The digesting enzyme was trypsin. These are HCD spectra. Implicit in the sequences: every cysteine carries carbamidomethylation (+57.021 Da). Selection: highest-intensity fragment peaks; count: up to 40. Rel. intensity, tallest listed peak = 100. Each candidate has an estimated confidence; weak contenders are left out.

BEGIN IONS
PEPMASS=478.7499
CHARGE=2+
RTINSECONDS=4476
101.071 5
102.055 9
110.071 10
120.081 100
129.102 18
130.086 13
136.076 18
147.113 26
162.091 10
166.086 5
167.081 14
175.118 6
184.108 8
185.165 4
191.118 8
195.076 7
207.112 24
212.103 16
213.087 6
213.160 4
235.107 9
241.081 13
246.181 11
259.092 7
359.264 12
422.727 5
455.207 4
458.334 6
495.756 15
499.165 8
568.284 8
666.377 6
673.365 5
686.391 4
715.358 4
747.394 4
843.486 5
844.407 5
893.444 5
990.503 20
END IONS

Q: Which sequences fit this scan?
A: (pyro)-QEEEVLVK
Confidence: almost certain

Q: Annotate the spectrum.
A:
147.113,y1
129.102,y1-H2O
130.086,y1-NH3
241.081,b2
359.264,y3
246.181,y2
102.055,imm E
499.165,b4
213.087,a2
458.334,y4
101.071,imm Q

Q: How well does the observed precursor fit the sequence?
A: The mass error is -1.0 ppm, as the calculated m/z is 478.7504.